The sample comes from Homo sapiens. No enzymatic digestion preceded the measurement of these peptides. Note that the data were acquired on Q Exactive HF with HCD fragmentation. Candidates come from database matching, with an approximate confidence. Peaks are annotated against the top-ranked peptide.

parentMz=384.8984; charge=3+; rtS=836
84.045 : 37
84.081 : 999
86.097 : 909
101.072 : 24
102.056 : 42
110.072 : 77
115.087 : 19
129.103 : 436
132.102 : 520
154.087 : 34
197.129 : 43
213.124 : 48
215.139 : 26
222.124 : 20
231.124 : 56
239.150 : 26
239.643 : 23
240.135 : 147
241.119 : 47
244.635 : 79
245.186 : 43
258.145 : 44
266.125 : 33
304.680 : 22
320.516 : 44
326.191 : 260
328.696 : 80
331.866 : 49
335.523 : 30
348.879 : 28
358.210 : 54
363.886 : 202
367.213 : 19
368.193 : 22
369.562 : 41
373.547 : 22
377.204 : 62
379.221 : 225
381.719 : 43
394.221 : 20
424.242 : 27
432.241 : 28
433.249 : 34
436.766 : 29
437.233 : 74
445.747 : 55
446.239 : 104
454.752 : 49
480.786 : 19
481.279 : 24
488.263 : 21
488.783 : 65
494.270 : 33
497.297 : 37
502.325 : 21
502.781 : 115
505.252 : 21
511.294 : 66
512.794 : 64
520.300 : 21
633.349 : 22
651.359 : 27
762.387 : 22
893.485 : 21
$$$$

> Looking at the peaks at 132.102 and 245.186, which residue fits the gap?
The peaks are 113.084 apart, matching leucine or isoleucine (L/I) with residue mass 113.084.

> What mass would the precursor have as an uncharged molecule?
The m/z less the proton mass (1.00728), all multiplied by 3, is 1151.673 Da.

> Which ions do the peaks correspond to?
132.10 -> y1, 245.19 -> y2, 502.33 -> y4, 512.79 -> y8(2+), 258.15 -> b2, 651.36 -> b5, 454.75 -> b7(2+), 511.29 -> b8(2+), 240.14 -> b2-H2O, 241.12 -> b2-NH3, 633.35 -> b5-H2O, 381.72 -> b6-NH3(2+), 445.75 -> b7-H2O(2+), 446.24 -> b7-NH3(2+), 502.78 -> b8-NH3(2+), 379.22 -> parent-NH3(3+), 266.13 -> HQ internal, 394.22 -> KHQ internal, 84.05 -> immonium E-H2O, 84.08 -> immonium K-NH3, 86.10 -> immonium L/I, 101.07 -> immonium Q, 102.06 -> immonium E, 110.07 -> immonium H

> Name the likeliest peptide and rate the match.
KEKHQKELL (secure, 99%)

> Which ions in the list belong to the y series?
y1, y2, y4 and y8.

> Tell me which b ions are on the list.
b2, b5, b7 and b8.